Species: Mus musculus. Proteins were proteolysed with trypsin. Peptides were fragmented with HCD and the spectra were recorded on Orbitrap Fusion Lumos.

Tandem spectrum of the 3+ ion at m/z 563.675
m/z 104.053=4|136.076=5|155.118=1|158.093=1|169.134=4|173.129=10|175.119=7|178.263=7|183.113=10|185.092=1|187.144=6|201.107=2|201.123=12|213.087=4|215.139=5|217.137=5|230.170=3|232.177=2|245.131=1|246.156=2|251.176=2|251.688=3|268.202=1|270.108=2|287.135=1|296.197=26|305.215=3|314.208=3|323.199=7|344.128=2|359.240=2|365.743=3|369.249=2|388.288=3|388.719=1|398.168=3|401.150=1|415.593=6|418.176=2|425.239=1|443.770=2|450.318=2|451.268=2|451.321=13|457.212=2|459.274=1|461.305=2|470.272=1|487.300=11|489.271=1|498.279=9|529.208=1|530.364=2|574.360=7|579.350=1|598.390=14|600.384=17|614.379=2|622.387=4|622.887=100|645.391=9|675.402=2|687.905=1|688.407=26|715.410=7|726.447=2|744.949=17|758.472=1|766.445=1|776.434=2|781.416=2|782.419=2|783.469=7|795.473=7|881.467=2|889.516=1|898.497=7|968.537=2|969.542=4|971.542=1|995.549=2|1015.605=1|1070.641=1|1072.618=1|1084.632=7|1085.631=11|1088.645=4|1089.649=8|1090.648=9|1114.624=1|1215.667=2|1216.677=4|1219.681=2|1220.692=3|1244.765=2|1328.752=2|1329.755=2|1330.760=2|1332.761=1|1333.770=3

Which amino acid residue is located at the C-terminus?
Arginine [R].

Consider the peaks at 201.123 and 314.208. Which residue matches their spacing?
With a residue mass of 113.084, leucine or isoleucine (L/I) matches the gap of 113.085.

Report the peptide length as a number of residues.
Length: 12 residues.

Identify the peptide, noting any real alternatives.
VTIMPK(tmtpro)DIQLAR
Reliability: confident

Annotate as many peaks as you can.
[(175.119, "y1+"), (246.156, "y2+"), (359.240, "y3+"), (487.300, "y4+"), (600.384, "y5+"), (715.410, "y6+"), (574.360, "y7++"), (1244.765, "y8+"), (622.887, "y8++"), (688.407, "y9++"), (459.274, "y9+++"), (744.949, "y10++"), (795.473, "y11++"), (201.123, "b2+"), (314.208, "b3+"), (158.093, "y1-NH3+"), (470.272, "y4-NH3+"), (614.379, "y8-NH3++"), (183.113, "b2-H2O+"), (296.197, "b3-H2O+"), (173.129, "a2+"), (187.144, "int. TI-CO"), (215.139, "int. TI"), (217.137, "int. IM-CO"), (245.131, "int. IM"), (530.364, "int. PK(tmtpro)"), (645.391, "int. PK(tmtpro)D"), (758.472, "int. PK(tmtpro)DI"), (776.434, "int. MPK(tmtpro)D"), (104.053, "Imm-M"), (305.215, "cleaved tag")]